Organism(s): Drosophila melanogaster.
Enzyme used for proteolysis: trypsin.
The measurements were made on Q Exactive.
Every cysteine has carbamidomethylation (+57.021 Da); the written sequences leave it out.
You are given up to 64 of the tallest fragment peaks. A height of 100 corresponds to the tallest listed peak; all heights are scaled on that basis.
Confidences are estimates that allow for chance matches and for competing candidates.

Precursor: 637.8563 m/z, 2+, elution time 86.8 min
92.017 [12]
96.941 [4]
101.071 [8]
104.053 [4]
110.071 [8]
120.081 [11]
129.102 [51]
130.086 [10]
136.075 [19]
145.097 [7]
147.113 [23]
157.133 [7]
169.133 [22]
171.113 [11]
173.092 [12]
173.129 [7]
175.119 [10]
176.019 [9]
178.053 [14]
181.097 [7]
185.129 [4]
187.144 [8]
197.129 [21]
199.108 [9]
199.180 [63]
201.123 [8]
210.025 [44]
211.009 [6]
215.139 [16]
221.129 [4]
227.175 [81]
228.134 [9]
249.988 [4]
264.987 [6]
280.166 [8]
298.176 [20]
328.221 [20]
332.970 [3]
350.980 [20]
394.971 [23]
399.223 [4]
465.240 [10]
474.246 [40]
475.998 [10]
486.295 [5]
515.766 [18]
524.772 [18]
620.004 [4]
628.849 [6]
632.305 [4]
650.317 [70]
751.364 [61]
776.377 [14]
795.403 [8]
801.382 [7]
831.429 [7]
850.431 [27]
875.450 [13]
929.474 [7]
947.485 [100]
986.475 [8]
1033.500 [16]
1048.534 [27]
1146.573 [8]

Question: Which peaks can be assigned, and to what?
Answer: imm(M) = 104.053, y1-H2O = 129.102, y1-NH3 = 130.086, y1 = 147.113, internal PV-CO = 169.133, internal TP-CO = 171.113, internal VT-CO = 173.129, internal TP-H2O = 181.097, internal LT-CO = 187.144, internal PV = 197.129, internal TP = 199.108, a2 = 199.180, internal VT = 201.123, internal LT = 215.139, b2 = 227.175, internal TPV-H2O = 280.166, internal TPV = 298.176, b3 = 328.221, internal TPVT = 399.223, y9-H2O(2+) = 465.240, y9(2+) = 474.246, y10-H2O(2+) = 515.766, y10(2+) = 524.772, prec-H2O(2+) = 628.849, y6-H2O = 632.305, y6 = 650.317, y7 = 751.364, y8 = 850.431, y9-H2O = 929.474, y9 = 947.485, y10 = 1048.534

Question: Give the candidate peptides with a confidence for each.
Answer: LLTPVTPSSMTK (prob. 0.99)